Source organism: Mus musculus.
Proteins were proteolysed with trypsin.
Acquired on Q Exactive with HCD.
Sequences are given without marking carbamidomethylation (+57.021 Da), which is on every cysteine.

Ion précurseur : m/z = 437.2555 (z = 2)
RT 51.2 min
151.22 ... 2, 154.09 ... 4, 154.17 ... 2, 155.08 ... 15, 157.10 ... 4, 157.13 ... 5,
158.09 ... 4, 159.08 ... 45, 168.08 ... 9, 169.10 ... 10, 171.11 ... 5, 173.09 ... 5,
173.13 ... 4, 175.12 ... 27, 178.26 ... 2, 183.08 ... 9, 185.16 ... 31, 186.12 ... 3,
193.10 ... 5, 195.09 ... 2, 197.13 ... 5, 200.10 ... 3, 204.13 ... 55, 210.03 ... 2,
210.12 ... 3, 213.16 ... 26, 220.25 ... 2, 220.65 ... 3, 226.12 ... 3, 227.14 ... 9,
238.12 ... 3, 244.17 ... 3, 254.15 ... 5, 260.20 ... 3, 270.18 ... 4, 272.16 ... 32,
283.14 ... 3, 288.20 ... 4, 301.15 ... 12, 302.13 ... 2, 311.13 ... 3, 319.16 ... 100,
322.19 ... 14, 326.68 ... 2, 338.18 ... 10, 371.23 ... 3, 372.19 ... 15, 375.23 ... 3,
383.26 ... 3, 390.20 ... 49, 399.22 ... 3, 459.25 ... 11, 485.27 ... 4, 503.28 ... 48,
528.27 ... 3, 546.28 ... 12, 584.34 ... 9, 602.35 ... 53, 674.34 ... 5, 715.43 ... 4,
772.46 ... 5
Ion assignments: y(2) = 204.13; y(3) = 319.16; y(4) = 390.20; y(5) = 503.28; y(6) = 602.35; y(7) = 715.43; y(8) = 772.46; b(2) = 159.08; b(3) = 272.16; b(4) = 371.23; y(2)-H2O = 186.12; y(3)-H2O = 301.15; y(3)-NH3 = 302.13; y(4)-H2O = 372.19; b(3)-H2O = 254.15; a(3) = 244.17; int(GI) = 171.11; int(IV-CO) = 185.16; int(IV) = 213.16; int(GIV) = 270.18; int(GIVL) = 383.26; int(VLAN[+0.9840]) = 399.22
Best hit: TGIVLAN[+0.9840]GK (secure)
Mods: deamidation on N7; Theoretical neutral mass: 872.4967 Da; Mass error: -0.3 ppm; Share of listed intensity explained: 69%; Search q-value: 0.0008; Organism: Mus musculus; Residues whose order the peaks leave open: G8-K9